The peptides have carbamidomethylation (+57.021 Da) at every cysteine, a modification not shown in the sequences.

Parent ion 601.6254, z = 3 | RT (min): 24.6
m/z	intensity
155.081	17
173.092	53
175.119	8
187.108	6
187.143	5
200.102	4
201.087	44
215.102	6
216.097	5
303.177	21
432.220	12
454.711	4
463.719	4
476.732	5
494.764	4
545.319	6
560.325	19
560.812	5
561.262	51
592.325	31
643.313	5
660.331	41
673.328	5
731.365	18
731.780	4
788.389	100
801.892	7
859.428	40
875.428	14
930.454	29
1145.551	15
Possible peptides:
1. AETGGK(+114.04)SQAAGAVEEQR - confident, 99%
Modified residues: a diglycine remnant of ubiquitin on K6
Precursor mass error: -0.6 ppm
Explained intensity: 77%
Bond coverage: 11 of 16
Interpreted peaks:
a2 173.092
y1 175.119
internal QA 200.102
b2 201.087
internal SQ 216.097
y2 303.177
y3 432.220
b9-H2O^2 463.719
y4 561.262
y5 660.331
y6 731.365
y7 788.389
y15^2 801.892
y8 859.428
y9 930.454
y11 1145.551

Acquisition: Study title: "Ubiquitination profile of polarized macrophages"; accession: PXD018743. The material is from Mus musculus. Cleaved with trypsin. Instrument: Q Exactive, HCD.